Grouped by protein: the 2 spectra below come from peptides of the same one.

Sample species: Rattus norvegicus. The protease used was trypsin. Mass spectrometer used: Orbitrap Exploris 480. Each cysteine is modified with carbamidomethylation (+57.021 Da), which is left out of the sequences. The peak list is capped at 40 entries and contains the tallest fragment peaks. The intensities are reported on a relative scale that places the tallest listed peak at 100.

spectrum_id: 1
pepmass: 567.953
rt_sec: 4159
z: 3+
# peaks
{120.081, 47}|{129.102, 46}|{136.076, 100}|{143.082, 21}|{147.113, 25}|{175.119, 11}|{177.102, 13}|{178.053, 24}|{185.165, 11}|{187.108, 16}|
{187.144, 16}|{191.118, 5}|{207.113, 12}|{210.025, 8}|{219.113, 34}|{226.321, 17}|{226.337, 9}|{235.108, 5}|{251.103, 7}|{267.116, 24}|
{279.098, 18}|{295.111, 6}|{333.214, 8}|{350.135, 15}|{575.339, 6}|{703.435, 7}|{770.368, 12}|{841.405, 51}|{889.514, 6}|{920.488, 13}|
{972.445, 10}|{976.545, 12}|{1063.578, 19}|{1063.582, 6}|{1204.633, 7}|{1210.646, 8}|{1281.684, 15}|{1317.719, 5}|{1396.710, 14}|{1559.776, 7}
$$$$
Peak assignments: y1 +K at 147.113, y3 +SV at 333.214, y5 +EI at 575.339, y6 +K at 703.435, y7 +W at 889.514, y8 +S at 976.545, y9 +S at 1063.578, y10 +F at 1210.646, y11 +A at 1281.684, y12 +D at 1396.710, y13 +Y at 1559.776, b2 +AA at 143.082, y1-H2O at 129.102, internal-SV at 187.108, internal-AF-CO at 191.118, internal-AY-CO at 207.113, internal-AF at 219.113, internal-AY at 235.108, internal-YD-CO at 251.103, internal-YD at 279.098, internal-AYD at 350.135, imm(F) at 120.081, imm(Y) at 136.076
Possible identities:
1) AAYDAFSSWKEISVK (0.99)

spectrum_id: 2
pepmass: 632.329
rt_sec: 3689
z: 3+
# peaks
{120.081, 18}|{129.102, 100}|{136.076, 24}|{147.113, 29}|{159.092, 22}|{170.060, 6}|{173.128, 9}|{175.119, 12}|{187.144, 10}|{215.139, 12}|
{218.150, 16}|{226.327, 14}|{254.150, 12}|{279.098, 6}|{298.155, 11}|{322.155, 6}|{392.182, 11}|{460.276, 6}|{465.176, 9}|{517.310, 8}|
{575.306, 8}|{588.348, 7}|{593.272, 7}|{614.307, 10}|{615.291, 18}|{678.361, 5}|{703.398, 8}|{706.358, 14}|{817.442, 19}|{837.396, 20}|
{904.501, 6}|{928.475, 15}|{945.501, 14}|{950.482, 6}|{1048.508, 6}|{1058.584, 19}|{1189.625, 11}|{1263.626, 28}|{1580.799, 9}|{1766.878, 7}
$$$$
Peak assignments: y1 +K at 147.113, y2 +A at 218.150, y4 +EL at 460.276, y5 +D at 575.306, y6 +K at 703.398, y7 +N at 817.442, y8 +Q at 945.501, y9 +I at 1058.584, y10 +M at 1189.625, y13 +YDL at 1580.799, y14 +W at 1766.878, b4 at 593.272, b5 +L at 706.358, b6 +M at 837.396, b7 +I at 950.482, y1-H2O at 129.102, y8-NH3 at 928.475, b2-NH3 at 298.155, a5 at 678.361, internal-YD at 279.098, internal-YDL at 392.182, internal-WYD at 465.176, imm(Y) at 136.076, imm(W) at 159.092
Possible identities:
1) KWYDLMIQNKDELAK (0.99)

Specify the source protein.
Succinate-semialdehyde dehydrogenase, mitochondrial (Aldh5a1, P51650).

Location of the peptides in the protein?
AAYDAFSSWKEISVK (92-106), KWYDLMIQNKDELAK (114-128).

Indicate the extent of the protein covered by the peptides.
The covered part amounts to 30 of 523 residues (6%).